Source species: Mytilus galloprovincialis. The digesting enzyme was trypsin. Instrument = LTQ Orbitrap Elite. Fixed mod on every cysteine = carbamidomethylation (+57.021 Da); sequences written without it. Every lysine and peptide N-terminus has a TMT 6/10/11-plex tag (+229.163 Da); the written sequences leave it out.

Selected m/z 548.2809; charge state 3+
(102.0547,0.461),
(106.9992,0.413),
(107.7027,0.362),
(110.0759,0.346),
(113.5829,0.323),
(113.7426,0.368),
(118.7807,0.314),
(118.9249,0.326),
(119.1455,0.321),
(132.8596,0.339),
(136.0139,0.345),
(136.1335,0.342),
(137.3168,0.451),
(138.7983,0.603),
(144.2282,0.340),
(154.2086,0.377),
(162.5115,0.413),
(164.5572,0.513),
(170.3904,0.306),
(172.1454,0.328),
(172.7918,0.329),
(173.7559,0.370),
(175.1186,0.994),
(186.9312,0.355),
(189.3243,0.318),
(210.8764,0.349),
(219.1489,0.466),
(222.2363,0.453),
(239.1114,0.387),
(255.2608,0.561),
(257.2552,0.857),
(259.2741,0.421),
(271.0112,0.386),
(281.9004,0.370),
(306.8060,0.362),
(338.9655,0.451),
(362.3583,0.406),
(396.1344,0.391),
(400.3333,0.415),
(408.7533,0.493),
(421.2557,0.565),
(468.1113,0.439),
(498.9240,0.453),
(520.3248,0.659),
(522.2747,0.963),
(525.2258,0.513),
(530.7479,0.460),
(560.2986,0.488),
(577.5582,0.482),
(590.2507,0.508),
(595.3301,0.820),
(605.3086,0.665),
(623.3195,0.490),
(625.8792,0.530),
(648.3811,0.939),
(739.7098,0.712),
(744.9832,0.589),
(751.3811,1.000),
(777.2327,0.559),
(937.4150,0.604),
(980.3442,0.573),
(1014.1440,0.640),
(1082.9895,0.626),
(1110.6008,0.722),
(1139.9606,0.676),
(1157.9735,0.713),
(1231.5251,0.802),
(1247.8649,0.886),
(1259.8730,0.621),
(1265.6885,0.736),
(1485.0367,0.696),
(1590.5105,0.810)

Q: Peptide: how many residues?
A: The peptide is 12 residues long.

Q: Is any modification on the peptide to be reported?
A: The answer is no.

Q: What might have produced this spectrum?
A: EYTAGEDQVFVR
Probability correct: 99%

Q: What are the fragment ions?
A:
imm E	102.0547
y1	175.1186
y3	421.2557
y4	520.3248
b2	522.2747
a3	595.3301
b3-H2O	605.3086
b3	623.3195
y5	648.3811
b5	751.3811

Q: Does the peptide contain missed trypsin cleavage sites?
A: None present.

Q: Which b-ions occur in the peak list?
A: b2, b3 and b5.

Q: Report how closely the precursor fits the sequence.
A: The mass error is +0.4 ppm, as the calculated m/z is 548.2807.